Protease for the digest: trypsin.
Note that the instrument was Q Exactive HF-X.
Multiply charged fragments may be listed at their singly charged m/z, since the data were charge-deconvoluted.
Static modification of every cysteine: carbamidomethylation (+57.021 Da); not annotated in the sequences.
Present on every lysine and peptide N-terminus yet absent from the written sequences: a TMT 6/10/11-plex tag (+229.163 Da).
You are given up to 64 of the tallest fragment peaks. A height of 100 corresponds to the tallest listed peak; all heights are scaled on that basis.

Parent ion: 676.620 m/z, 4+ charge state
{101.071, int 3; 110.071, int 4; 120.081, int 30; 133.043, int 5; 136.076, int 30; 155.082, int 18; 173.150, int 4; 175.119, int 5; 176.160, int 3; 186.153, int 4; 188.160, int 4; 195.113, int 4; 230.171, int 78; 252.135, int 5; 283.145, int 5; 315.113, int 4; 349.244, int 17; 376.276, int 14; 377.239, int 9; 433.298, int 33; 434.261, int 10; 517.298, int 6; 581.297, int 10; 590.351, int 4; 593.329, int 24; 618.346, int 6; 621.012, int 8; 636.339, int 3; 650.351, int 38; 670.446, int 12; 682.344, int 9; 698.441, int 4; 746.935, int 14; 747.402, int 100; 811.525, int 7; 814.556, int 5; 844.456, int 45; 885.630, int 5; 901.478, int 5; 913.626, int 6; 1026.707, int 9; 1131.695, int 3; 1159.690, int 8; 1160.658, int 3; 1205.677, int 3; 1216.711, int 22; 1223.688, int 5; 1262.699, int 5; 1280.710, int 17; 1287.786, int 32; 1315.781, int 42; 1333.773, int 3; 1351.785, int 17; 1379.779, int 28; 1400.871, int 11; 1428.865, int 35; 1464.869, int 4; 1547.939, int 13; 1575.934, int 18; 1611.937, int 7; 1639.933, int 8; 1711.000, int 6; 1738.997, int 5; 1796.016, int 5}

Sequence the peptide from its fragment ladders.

Neutral precursor mass: 2702.451 Da, from m/z 676.620 at charge 4+.

y series, C-terminal end first, starting from the mass of water plus a proton (19.018):
y1 376.276: +357.258 = K(+229.16)
y2 433.298: +57.022 = G
y3 593.329: +160.031 = C(+57.02)
y4 650.351: +57.022 = G
y5 747.402: +97.051 = P
y6 844.456: +97.054 = P
y7 901.478: +57.022 = G
Whole peptide (MH+) minus the last y ion: 1801.98 = an unassigned stretch

In the b series, reading runs from the N-terminus and begins at a proton (1.007):
b1 377.239: +376.232 = F with the terminal +229.16
b2 434.261: +57.022 = G
b3 581.297: +147.036 = M(+15.99)
b4 682.344: +101.047 = T
b? 1223.688: +541.344 = an unassigned stretch
b? 1280.710: +57.022 = G
b? 1379.779: +99.069 = V
b? 1639.933: +260.154 = possibly F + L/I

b 1639.933 plus y 901.478 differs from the neutral mass plus two protons by 163.05 = Y

From these steps alone: FGM(+15.99)T[541.344 Da]GV[260.154 Da]YGPPGCGK.

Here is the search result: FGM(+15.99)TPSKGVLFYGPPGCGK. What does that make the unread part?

541.344 Da is PSK(+229.16), whose residues add up to 541.343.
260.154 Da is LF, whose residues add up to 260.152.
Its calculated mass is 2702.453 Da, and the precursor gives 2702.451.

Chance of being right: 0.99
Assignments: 376.28 = y1, 433.30 = y2, 593.33 = y3, 650.35 = y4, 747.40 = y5, 844.46 = y6, 901.48 = y7, 377.24 = b1, 434.26 = b2, 581.30 = b3, 682.34 = b4, 1223.69 = b7, 1280.71 = b8, 1379.78 = b9, 746.94 = b10++, 1639.93 = b11, 517.30 = b3-CH4SO, 618.35 = b4-CH4SO, 1159.69 = b7-CH4SO, 1205.68 = b7-H2O, 1216.71 = b8-CH4SO, 1262.70 = b8-H2O, 1315.78 = b9-CH4SO, 1428.87 = b10-CH4SO, 1575.93 = b11-CH4SO, 1739.00 = b12-CH4SO, 1796.02 = b13-CH4SO, 349.24 = a1, 1351.79 = a9, 1611.94 = a11, 155.08 = int GP, 195.11 = int PP, 252.14 = int GPP, 315.11 = int PGC, 698.44 = int PSKGV, 811.53 = int PSKGVL, 120.08 = imm F, 133.04 = imm C(cam), 136.08 = imm Y, 230.17 = whole tag